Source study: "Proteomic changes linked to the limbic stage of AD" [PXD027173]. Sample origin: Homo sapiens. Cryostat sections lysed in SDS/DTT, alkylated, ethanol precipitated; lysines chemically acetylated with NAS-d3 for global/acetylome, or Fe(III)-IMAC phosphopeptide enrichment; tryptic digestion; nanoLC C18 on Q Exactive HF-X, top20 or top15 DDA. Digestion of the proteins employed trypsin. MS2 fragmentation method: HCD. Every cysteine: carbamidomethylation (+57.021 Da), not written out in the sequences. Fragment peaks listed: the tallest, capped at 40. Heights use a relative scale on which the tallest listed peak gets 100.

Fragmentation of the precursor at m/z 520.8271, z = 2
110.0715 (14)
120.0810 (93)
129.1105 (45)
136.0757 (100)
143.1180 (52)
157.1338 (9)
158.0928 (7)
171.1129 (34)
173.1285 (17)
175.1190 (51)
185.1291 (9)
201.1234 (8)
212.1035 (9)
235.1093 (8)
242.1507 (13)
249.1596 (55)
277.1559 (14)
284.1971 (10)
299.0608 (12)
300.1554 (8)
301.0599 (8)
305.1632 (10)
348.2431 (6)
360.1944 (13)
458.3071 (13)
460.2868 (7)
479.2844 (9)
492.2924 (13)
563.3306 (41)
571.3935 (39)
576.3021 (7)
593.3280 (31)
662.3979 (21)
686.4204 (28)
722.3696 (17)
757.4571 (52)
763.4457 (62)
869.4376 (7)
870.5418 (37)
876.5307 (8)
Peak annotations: a2 (143.12), y7 (757.46), y1 (175.12), y5 (571.39), y8 (870.54), b2 (171.11), y6 (686.42), y4 (458.31), b3 (284.20), int IAD (300.16), y1-NH3 (158.09)
Sequence: AVIADLGLIR - confident
PTMs: none | Elemental formula: C47H85N13O13 | Calculated mass: 1039.6390 Da | Share of listed intensity explained: 33% | Taxon: Homo sapiens | Observed mass: 1039.640 Da